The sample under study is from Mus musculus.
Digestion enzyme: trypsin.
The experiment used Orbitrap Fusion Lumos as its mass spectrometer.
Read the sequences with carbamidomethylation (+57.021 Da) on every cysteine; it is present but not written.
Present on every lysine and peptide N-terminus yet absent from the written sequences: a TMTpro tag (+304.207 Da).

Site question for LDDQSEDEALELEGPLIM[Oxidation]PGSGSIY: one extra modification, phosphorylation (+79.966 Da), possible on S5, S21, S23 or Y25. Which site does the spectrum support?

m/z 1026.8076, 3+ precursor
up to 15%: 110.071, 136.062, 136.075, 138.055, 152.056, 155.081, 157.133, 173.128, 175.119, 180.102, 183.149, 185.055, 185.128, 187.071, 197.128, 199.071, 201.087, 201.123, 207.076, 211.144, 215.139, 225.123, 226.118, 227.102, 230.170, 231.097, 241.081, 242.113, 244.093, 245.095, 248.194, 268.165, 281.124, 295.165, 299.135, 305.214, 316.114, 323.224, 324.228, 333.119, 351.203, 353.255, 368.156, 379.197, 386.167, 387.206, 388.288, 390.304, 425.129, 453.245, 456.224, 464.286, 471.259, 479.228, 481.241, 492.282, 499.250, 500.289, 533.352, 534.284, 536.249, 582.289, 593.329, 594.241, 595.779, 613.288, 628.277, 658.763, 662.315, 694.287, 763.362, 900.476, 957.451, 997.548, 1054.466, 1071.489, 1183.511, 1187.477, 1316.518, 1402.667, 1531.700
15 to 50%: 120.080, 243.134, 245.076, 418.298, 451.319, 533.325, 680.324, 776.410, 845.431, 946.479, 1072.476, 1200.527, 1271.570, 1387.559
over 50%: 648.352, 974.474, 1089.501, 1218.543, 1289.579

Result: site S5, LDDQS[Phospho]EDEALELEGPLIM[Oxidation]PGSGSIY. Modification at S5 explains y7 at 680.324, b7 at 1187.477 and b9 at 1387.559; modification at S21 does not. y7 at 680.324, b7 at 1187.477 and b9 at 1387.559 can be explained by S5 but not by S23. The modification must be on S5, not on Y25, to fit y7 at 680.324, b7 at 1187.477 and b9 at 1387.559.

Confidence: 90%
Next best: LDDQS[Phospho]EDEALELEGP[Oxidation]LIMPGSGSIY (prob. 5%)
Annotation for the first candidate: 136.075 -> imm. Y, 155.081 -> int(GP), 157.133 -> int(AL-CO), 173.128 -> int(SI-CO), 183.149 -> int(PL-CO), 185.128 -> int(AL), 187.071 -> int(EG), 201.087 -> int(EA), 201.123 -> int(SI), 211.144 -> int(PL), 215.139 -> int(LE-CO), 225.123 -> int(LE-H2O), 242.113 -> int(PGS), 243.134 -> int(LE), 244.093 -> int(DQ), 245.076 -> int(ED), 245.095 -> int(M[Oxidation]P), 268.165 -> int(GPL), 295.165 -> y2, 299.135 -> int(PGSG), 305.214 -> intact tag, 316.114 -> int(DEA), 324.228 -> int(PLI), 386.167 -> int(PGSGS), 390.304 -> a1, 418.298 -> b1, 499.250 -> int(PGSGSI), 533.325 -> b2, 648.352 -> b3, 662.315 -> y7-H2O, 680.324 -> y7, 763.362 -> y8-CH4SO, 776.410 -> b4, 845.431 -> b5-H3PO4, 974.474 -> b6-H3PO4, 1089.501 -> b7-H3PO4, 1187.477 -> b7, 1218.543 -> b8-H3PO4, 1289.579 -> b9-H3PO4, 1316.518 -> b8, 1387.559 -> b9, 1402.667 -> b10-H3PO4, 1531.700 -> b11-H3PO4